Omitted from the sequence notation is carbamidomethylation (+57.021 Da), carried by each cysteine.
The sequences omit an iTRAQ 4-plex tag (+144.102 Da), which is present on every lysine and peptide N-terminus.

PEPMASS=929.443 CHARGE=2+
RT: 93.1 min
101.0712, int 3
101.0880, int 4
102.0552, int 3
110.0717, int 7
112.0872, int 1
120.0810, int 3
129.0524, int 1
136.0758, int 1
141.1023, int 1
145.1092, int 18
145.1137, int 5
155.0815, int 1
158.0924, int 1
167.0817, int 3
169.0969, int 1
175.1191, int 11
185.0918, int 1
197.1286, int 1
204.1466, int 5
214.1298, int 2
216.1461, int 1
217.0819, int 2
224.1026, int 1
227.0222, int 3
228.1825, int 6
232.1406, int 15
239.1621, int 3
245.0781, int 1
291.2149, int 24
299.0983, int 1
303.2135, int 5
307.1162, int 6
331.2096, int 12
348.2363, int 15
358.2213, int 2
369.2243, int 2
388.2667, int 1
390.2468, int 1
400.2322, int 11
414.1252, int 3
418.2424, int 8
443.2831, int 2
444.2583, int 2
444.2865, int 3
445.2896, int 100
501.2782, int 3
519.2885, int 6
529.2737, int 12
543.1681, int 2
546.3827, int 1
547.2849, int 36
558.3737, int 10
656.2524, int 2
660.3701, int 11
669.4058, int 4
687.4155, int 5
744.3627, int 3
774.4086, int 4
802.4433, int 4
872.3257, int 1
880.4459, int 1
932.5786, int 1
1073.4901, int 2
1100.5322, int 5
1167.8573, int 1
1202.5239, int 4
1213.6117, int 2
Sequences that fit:
  SVSEINS[Phospho]DDELPGK [0.99]
Mods: phosphorylation on S7
Chemical formula: C69[13C]6H125N18[15N]2O32P
Bond coverage: 12 of 13
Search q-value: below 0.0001
Protein match: TATA element modulatory factor (Tmf1, B9EKI3)
Location: 334-347
Neutral mass: 1856.871 Da
Assignments: 102.0552 Imm-E, 145.1092 whole tag, 155.0815 int. PG, 204.1466 a1, 217.0819 int. SE, 232.1406 b1, 245.0781 int. DE, 291.2149 y1, 303.2135 a2, 331.2096 b2, 348.2363 y2, 390.2468 a3, 400.2322 b3-H2O, 418.2424 b3, 445.2896 y3, 519.2885 a4, 529.2737 b4-H2O, 547.2849 b4, 558.3737 y4, 660.3701 b5, 669.4058 y5-H2O, 687.4155 y5, 774.4086 b6, 802.4433 y6, 880.4459 precursor-H3PO4(2+), 1073.4901 b9-H3PO4, 1100.5322 y9-H3PO4, 1202.5239 b10-H3PO4, 1213.6117 y10-H3PO4

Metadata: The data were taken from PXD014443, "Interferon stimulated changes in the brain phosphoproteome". This sample is of Mus musculus origin. Conditions of this sample: material: primary astrocytes; extract: singly phosphorylated peptides; fraction: 2. Enzyme: trypsin. The peptides were measured on Q Exactive.